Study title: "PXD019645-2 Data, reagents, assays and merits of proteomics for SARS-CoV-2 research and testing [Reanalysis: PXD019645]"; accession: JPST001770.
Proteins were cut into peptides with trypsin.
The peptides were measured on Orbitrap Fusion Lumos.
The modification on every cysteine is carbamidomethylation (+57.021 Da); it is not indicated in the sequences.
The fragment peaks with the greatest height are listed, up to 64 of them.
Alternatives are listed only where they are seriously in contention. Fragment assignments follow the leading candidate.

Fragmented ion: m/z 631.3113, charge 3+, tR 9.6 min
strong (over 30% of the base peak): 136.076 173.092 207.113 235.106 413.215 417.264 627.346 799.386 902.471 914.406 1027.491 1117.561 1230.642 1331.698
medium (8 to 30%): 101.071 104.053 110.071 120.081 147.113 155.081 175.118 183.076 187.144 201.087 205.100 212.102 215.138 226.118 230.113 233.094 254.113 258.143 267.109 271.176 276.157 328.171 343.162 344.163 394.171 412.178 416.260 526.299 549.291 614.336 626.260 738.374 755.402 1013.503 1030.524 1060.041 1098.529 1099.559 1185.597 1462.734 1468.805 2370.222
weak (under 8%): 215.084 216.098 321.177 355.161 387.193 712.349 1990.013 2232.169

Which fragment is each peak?
| m/z | ion |
|---|---|
| 147.113 | y1 |
| 276.157 | y2 |
| 413.215 | y3 |
| 207.113 | y3^2 |
| 526.299 | y4 |
| 627.346 | y5 |
| 755.402 | y6 |
| 902.471 | y7 |
| 1030.524 | y8 |
| 1117.561 | y9 |
| 1230.642 | y10 |
| 1331.698 | y11 |
| 1462.734 | y12 |
| 201.087 | b2 |
| 258.143 | y2-H2O |
| 738.374 | y6-NH3 |
| 1013.503 | y8-NH3 |
| 1099.559 | y9-H2O |
| 183.076 | b2-H2O |
| 254.113 | b3-H2O |
| 412.178 | b5-H2O |
| 173.092 | a2 |
| 187.144 | int(TL-CO) |
| 205.100 | int(TM-CO) |
| 212.102 | int(QT-H2O) |
| 215.084 | int(TM-H2O) |
| 215.138 | int(TL) |
| 216.098 | int(SQ) |
| 230.113 | int(QT) |
| 233.094 | int(TM) |
| 267.109 | int(HE) |
| 101.071 | imm. Q |
| 104.053 | imm. M |
| 110.071 | imm. H |
| 120.081 | imm. F |

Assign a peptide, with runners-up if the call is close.
EAAGTMTLSQFQTLHEK (confidence 99%)

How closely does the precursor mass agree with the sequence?
m/z (calc) = 631.3121; error = -1.3 ppm.